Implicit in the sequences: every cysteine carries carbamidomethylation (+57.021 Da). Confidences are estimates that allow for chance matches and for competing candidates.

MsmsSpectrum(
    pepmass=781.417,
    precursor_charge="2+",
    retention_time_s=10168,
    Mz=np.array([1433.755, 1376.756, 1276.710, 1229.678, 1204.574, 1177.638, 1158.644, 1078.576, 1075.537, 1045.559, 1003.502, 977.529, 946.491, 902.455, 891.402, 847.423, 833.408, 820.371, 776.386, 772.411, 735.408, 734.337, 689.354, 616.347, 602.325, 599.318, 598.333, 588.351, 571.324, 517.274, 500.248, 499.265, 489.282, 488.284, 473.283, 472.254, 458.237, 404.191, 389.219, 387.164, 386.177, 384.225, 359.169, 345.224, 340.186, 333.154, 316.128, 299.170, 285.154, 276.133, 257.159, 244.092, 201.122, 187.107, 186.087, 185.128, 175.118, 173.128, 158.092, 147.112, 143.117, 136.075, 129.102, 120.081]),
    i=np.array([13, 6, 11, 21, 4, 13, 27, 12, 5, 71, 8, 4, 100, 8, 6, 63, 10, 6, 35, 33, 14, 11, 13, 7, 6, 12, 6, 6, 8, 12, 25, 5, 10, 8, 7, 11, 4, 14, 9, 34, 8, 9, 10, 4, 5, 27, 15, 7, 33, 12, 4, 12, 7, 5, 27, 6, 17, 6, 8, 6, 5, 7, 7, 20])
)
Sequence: QGFALVVASSEQGLR
How sure: 99%
Mods: none
Calculated mass: 1560.8260 Da
Observed mass: 1560.819 Da
Fragment matches:
175.118,y1 +R
345.224,y3 +GL
473.283,y4 +Q
602.325,y5 +E
689.354,y6 +S
776.386,y7 +S
847.423,y8 +A
946.491,y9 +V
1045.559,y10 +V
1158.644,y11 +L
1229.678,y12 +A
1376.756,y13 +F
186.087,b2 +QG
333.154,b3 +F
404.191,b4 +A
517.274,b5 +L
616.347,b6 +V
316.128,b3-NH3
386.177,b4-H2O
387.164,b4-NH3
499.265,b5-H2O
500.248,b5-NH3
598.333,b6-H2O
599.318,b6-NH3
158.092,a2
489.282,a5
588.351,a6
772.411,parent-H2O++
185.128,internal AL
276.133,internal GFA
299.170,internal QGL
389.219,internal GFAL
120.081,immonium F

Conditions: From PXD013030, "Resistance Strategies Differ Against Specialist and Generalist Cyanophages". Experimental condition: organism: Synechococcus; treatment: cyanophage infection. Cleaved with trypsin. MS2 spectra: HCD, acquired on Q Exactive.